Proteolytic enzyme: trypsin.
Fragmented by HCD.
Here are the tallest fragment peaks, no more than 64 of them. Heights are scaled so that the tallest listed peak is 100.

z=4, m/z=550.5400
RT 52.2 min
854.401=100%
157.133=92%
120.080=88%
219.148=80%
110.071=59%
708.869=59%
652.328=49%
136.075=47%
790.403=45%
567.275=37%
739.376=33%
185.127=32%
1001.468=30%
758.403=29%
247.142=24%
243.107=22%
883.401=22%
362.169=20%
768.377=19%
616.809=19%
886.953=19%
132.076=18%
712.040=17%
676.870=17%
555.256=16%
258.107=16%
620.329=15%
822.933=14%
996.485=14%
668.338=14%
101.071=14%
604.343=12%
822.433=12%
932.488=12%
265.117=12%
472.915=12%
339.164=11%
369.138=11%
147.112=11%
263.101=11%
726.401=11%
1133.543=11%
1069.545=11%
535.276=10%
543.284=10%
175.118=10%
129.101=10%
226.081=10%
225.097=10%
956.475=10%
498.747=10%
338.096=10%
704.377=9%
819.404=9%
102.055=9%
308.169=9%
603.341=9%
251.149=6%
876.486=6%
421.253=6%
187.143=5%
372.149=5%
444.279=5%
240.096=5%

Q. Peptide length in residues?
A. A total of 19 residues.

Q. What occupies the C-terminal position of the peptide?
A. Lysine [K].

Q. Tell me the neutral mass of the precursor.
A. Taking the proton mass 1.00728 off the m/z and then multiplying by 4 gives 2198.131 Da.

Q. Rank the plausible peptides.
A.
1. ALNQEQVIAVHIDNGFM(+15.99)RK - 90%

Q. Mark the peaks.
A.
101.071 → immonium Q
102.055 → immonium E
110.071 → immonium H
120.080 → immonium F
129.101 → y1-H2O
147.112 → y1
157.133 → a2
185.127 → b2
240.096 → internal QE-H2O
243.107 → internal NQ
251.149 → internal HI
258.107 → internal QE
308.169 → internal AVH
372.149 → internal NQE
421.253 → internal IAVH
472.915 → y12³⁺
498.747 → y8²⁺
535.276 → y9-CH4SO²⁺
567.275 → y9²⁺
616.809 → y10²⁺
620.329 → y11-CH4SO²⁺
652.328 → y11²⁺
676.870 → y12-CH4SO²⁺
704.377 → y6-CH4SO
708.869 → y12²⁺
726.401 → y13-CH4SO²⁺
758.403 → y13²⁺
768.377 → y6
819.404 → y7-CH4SO
822.433 → y14²⁺
822.933 → y14²⁺ isotope
883.401 → y7
886.953 → y15²⁺
932.488 → y8-CH4SO
996.485 → y8
1069.545 → y9-CH4SO
1133.543 → y9